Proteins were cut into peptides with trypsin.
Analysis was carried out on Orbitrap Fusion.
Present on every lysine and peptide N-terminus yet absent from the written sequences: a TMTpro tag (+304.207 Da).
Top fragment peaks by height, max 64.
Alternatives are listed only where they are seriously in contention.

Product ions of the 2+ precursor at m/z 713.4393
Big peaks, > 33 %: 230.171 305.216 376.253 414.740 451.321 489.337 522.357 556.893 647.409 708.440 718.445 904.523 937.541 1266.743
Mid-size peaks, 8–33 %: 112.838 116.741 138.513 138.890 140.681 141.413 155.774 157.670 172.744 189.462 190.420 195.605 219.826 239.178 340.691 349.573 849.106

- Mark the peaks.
  y1 +K 451.321, y2 +A 522.357, y3 +W 708.440, y6 +GTA 937.541, b1 +A 376.253, b2 +L 489.337, b4 +GT 647.409, b5 +A 718.445, b6 +W 904.523, cleaved tag 305.216

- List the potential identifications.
  ALGTAWAK
Confidence: 99%

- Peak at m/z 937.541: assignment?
  At m/z 937.541: y6, corresponding to the last 6 residues (GTAWAK), charge 1+.

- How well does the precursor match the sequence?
  Using the theoretical m/z of 713.4391, one obtains an error of +0.3 ppm.